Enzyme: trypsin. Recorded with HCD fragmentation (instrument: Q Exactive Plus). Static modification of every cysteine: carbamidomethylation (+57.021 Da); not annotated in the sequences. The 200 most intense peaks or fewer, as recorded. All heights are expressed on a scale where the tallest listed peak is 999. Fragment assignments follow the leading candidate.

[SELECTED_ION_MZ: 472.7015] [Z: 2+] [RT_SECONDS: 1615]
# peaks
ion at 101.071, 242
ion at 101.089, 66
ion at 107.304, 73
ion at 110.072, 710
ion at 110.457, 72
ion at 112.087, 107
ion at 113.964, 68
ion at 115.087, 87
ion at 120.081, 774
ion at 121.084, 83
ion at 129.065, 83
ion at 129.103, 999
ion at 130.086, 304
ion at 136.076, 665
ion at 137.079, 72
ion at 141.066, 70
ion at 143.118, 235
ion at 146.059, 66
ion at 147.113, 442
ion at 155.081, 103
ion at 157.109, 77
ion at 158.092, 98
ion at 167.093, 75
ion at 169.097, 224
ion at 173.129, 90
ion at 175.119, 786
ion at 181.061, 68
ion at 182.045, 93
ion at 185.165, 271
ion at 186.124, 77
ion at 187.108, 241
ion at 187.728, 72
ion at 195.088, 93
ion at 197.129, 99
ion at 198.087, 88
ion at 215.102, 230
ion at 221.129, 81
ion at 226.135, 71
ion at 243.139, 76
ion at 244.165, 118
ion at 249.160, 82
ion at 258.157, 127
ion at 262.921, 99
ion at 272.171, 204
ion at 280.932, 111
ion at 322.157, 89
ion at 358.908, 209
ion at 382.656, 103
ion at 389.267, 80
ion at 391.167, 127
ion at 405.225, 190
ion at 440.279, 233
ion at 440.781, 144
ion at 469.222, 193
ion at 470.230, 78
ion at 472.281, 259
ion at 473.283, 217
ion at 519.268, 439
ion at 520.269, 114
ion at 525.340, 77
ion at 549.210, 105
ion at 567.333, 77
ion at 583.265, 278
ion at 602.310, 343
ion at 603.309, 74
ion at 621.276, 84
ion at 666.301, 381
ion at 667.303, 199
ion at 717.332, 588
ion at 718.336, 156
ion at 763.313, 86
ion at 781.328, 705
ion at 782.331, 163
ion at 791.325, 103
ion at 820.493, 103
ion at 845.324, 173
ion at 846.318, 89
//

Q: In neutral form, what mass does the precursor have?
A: By the relation M = (m/z − 1.00728) × 2, M is 943.388 Da.

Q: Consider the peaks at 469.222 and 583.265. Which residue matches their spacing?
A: The separation is 114.043, consistent with asparagine (N) at residue mass 114.043.

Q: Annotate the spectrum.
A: y1 +R 175.119, y2 +M[Oxidation] 322.157, y3 +F 469.222, y4 +N 583.265, y6 +DM[Oxidation] 845.324, b2 +VD 215.102, y1-18 157.109, y1-17 158.092, y2-64 258.157, y3-64 405.225, y4-64 519.268, y5-64 666.301, y6-64 781.328, a2 187.108, immonium R-17 112.087, immonium F 120.081, immonium F iso1 121.084, y3 iso1 470.230, y4-64 iso1 520.269, y5-64 iso1 667.303, y6-64 iso1 782.331

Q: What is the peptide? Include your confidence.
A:
1. VDM[Oxidation]NFM[Oxidation]R, probability 99%

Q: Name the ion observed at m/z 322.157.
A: The ion at m/z 322.157 is y2, corresponding to the last 2 residues (MR), charge 1+.

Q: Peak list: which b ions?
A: b2.